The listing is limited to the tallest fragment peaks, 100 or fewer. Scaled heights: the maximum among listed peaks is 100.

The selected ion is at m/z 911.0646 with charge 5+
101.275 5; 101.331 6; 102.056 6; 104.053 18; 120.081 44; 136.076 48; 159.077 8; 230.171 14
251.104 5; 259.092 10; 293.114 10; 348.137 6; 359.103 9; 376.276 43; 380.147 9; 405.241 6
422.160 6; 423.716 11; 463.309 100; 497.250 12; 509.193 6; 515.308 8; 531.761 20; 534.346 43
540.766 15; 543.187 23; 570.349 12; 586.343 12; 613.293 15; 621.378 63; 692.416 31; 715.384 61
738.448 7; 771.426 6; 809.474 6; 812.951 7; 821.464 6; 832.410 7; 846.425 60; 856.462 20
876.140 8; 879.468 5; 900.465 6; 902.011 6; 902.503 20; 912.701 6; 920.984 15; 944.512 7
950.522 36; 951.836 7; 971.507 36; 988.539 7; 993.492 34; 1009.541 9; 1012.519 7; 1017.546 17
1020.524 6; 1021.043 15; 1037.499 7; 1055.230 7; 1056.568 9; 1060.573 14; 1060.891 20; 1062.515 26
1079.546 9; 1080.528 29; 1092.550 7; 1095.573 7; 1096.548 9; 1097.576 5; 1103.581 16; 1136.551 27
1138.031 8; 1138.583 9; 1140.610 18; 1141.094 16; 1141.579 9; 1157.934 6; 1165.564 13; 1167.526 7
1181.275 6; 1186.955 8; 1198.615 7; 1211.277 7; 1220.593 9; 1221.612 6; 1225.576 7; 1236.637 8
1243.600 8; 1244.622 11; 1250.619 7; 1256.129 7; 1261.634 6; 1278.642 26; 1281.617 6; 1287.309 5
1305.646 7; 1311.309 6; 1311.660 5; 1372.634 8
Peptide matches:
  [TMT6plex]-GEVAEMFSYEESNPK[TMT6plex]DPAAVTESK[TMT6plex]EESTEASASK[TMT6plex] (confidence 0.99)
PTMs: a TMT 6/10/11-plex tag on the N-terminus, a TMT 6/10/11-plex tag on K15, a TMT 6/10/11-plex tag on K24 and a TMT 6/10/11-plex tag on K34
Elemental formula: C184[13C]16H316N42[15N]4O71S
Calculated mass: 4550.2669 Da
Intensity explained: 71%
Backbone bonds with an ion: 27 of 33
Protein match: Histocompatibility 13 (Predicted), isoform CRA_d (Hm13, A6KHP9)
Species: Rattus norvegicus
Observed mass: 4550.287 Da
Order taken from the database: G1-V3, P14-D16, P17-A18, S27-T28
Interpreted peaks: 376.28 (y1) | 463.31 (y2) | 534.35 (y3) | 621.38 (y4) | 692.42 (y5) | 821.46 (y6) | 1009.54 (y8) | 1138.58 (y9) | 812.95 (y11++) | 856.46 (y12++) | 920.98 (y13++) | 971.51 (y14++) | 1021.04 (y15++) | 1056.57 (y16++) | 1140.61 (y18++) | 950.52 (y21+++) | 988.54 (y22+++) | 1017.55 (y23+++) | 1060.57 (y24+++) | 1103.58 (y25+++) | 1157.93 (y26+++) | 1186.96 (y27+++) | 515.31 (b3) | 586.34 (b4) | 715.38 (b5) | 846.43 (b6) | 993.49 (b7) | 1080.53 (b8) | 1243.60 (b9) | 1372.63 (b10) | 1136.55 (b16++) | 1220.59 (b18++) | 1256.13 (b19++) | 1305.65 (b20++) | 1095.57 (b24+++) | 1287.31 (b29+++) | 1250.62 (y10-NH3) | 1012.52 (y15-NH3++) | 1062.52 (b8-H2O) | 1225.58 (b9-H2O) | 159.08 (AS internal) | 251.10 (SY internal) | 259.09 (EE internal) | 293.11 (YE internal) | 380.15 (SYE internal) | 422.16 (YEE internal) | 509.19 (SYEE internal) | 570.35 (PK[TMT6plex]D internal) | 809.47 (PK[TMT6plex]DPAA internal) | 102.06 (imm. E) | 104.05 (imm. M) | 120.08 (imm. F) | 136.08 (imm. Y) | 230.17 (intact tag)

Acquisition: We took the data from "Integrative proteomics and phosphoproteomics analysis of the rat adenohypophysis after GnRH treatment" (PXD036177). The origin of the sample is Rattus norvegicus. Sample details: material: adenohypophysis; multiplexed conditions: negative control and GnRH (gonadorelin) treated. Peptides were produced with trypsin as the protease. For these measurements the instrument was Q Exactive HF and fragmentation was done by HCD.